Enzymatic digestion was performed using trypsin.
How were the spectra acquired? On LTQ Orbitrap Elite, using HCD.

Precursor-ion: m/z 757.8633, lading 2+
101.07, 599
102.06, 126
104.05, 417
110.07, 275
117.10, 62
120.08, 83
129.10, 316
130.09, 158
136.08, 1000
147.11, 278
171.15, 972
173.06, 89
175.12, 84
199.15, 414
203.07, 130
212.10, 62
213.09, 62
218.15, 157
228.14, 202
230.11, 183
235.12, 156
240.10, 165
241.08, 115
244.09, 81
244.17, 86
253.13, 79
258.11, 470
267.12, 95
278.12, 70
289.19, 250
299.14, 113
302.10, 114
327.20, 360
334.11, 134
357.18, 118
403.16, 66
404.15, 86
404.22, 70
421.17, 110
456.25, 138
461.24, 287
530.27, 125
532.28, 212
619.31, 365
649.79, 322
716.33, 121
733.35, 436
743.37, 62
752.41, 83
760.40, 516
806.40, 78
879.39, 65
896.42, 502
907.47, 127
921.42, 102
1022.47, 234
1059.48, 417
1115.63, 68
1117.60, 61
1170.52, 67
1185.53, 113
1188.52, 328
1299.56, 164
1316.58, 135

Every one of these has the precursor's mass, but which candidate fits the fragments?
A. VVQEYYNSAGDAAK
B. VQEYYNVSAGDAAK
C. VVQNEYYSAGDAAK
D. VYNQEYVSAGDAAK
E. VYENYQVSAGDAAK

A
Totals of matched b and y ions: 15 for A, 10 for B, 13 for C, 8 for D and 8 for E.

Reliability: very high, 99%
Peak identities: 136.08 = Imm-Y, 171.15 = a(2)+, 101.07 = Imm-Q, 896.42 = b(7)+, 258.11 = internal QE, 733.35 = y(8)+, 1059.48 = y(10)+, 199.15 = b(2)+, 619.31 = b(5)+, 327.20 = b(3)+, 1188.52 = y(11)+, 649.79 = y(12)-H2O++, 129.10 = y(1)-H2O+, 461.24 = y(5)+, 147.11 = y(1)+, 289.19 = y(3)+, 532.28 = y(6)+, 228.14 = internal VQ, 230.11 = internal QE-CO, 240.10 = internal QE-H2O, 1299.56 = y(12)-NH3+, 130.09 = y(1)-NH3+, 218.15 = y(2)+, 456.25 = b(4)+, 1316.58 = y(12)+, 102.06 = Imm-E, 716.33 = y(8)-NH3+, 357.18 = internal VQE, 421.17 = internal QEY, 173.06 = internal GD, 244.09 = internal AGD, 404.22 = y(4)+, 278.12 = internal YN, 1170.52 = y(11)-H2O+, 403.16 = internal QEY-H2O, 879.39 = b(7)-NH3+